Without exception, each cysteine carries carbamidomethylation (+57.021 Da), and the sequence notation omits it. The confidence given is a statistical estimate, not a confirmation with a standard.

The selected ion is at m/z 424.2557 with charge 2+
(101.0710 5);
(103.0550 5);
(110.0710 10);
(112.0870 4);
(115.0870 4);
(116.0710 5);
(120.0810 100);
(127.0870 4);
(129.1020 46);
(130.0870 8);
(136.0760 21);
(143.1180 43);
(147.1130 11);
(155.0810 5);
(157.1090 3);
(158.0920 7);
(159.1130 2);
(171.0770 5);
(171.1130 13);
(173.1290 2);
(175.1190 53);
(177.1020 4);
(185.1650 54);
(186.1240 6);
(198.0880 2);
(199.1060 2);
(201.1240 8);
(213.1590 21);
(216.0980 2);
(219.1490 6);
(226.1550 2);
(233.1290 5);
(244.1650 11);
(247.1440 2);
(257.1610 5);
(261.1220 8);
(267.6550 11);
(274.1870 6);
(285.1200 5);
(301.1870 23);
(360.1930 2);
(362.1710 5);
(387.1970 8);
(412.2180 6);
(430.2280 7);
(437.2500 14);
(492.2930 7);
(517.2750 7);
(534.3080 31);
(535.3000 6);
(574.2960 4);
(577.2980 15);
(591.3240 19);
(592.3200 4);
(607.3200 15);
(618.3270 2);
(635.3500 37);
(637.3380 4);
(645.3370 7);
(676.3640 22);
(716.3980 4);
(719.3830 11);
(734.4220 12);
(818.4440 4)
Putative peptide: IVTPYVR
Reliability: 0.99
Modified residues: none; Formula: C40H66N10O10; Calculated monoisotopic mass: 846.4963 Da; Mass error: +0.6 ppm; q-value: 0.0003; Protein match: Large ribosomal subunit protein uL2m (rml2, Q7SCX7); Residues: 54-60; Taxon: Neurospora crassa; Precursor neutral mass: 846.497 Da
Peak labels: 112.0870 (immonium R-NH3) | 136.0760 (immonium Y) | 157.1090 (y1-H2O) | 158.0920 (y1-NH3) | 175.1190 (y1) | 185.1650 (a2) | 213.1590 (b2) | 257.1610 (y2-NH3) | 267.6550 (y4(2+)) | 274.1870 (y2) | 360.1930 (internal PYV) | 362.1710 (internal TPY) | 437.2500 (y3) | 517.2750 (y4-NH3) | 534.3080 (y4) | 618.3270 (y5-NH3) | 635.3500 (y5) | 734.4220 (y6)

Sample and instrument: The sample was prepared from Neurospora crassa. The sample: strain: FGSC 2489; genotype: wild type; medium: Vogel's salts, pre-grown on 2% sucrose; treatment: glucomannodextrins; dose: 2 mM; time: 2 minute. The proteins had been digested by trypsin. Source instrument: Q Exactive.